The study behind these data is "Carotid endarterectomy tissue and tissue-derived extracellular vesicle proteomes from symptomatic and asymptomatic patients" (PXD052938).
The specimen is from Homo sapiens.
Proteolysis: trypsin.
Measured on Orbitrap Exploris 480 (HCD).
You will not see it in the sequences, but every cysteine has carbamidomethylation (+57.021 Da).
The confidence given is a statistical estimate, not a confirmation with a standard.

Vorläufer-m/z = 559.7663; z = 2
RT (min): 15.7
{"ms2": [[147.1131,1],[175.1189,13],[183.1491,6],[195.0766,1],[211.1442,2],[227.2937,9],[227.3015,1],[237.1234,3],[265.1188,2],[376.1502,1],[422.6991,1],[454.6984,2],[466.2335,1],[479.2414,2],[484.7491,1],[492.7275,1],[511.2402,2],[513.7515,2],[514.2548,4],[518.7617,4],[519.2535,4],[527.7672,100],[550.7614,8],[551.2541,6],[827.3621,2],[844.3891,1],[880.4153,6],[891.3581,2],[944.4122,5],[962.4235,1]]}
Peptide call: PLGEEM[Oxidation]RDR, 65%; alternatively something unlisted, 35%
Measured neutral mass: 1117.518 Da
Peak identities: 175.1189 is y1, 183.1491 is a2, 211.1442 is b2, 422.6991 is y7-CH4SO²⁺, 454.6984 is y7²⁺, 479.2414 is y8-CH4SO²⁺, 511.2402 is y8²⁺, 527.7672 is precursor-CH4SO²⁺, 550.7614 is precursor-H2O²⁺, 551.2541 is precursor-NH3²⁺, 844.3891 is y7-CH4SO, 880.4153 is b8-CH4SO, 891.3581 is y7-NH3, 944.4122 is b8